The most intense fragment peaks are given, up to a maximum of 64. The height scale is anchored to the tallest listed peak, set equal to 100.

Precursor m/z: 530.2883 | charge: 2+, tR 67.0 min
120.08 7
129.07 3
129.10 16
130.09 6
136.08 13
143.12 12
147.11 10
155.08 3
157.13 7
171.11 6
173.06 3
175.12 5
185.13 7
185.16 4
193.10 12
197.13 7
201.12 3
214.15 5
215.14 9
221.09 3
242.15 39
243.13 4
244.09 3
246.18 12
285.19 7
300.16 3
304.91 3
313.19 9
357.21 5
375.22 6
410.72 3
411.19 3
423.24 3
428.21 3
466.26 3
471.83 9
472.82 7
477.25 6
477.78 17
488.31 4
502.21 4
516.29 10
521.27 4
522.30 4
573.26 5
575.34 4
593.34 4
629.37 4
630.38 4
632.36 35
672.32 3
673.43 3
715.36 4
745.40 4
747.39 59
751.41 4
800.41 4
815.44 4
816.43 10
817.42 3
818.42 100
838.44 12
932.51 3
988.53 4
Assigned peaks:
| m/z | ion |
|---|---|
| 129.07 | b2 |
| 129.10 | y1-H2O |
| 130.09 | y1-NH3 |
| 143.12 | internal-GI-CO |
| 147.11 | y1 |
| 157.13 | internal-IA-CO |
| 171.11 | internal-GI |
| 173.06 | internal-DG |
| 185.13 | internal-IA |
| 201.12 | internal-SI |
| 214.15 | a3 |
| 215.14 | internal-IE-CO |
| 242.15 | b3 |
| 243.13 | internal-IE |
| 244.09 | internal-ADG |
| 246.18 | y2 |
| 285.19 | a4 |
| 300.16 | internal-IAD |
| 313.19 | b4 |
| 357.21 | y3-H2O |
| 375.22 | y3 |
| 428.21 | b5 |
| 466.26 | y9 2+ |
| 488.31 | y4 |
| 575.34 | y5 |
| 632.36 | y6 |
| 747.39 | y7 |
| 800.41 | y8-H2O |
| 818.42 | y8 |
| 988.53 | y10 |
Shortlist:
1) AGIADGSIEVK (prob. 0.99)
Mods: none; Matched intensity: 67%; Bonds covered: 10 of 10; Observed mass: 1058.562 Da

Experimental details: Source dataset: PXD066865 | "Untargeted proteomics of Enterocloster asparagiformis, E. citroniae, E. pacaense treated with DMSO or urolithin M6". Experimental condition: material: cell lysate; treatment: vehicle (DMSO); time: 4 h. Peptides were produced with trypsin as the protease. Recorded on Orbitrap Fusion.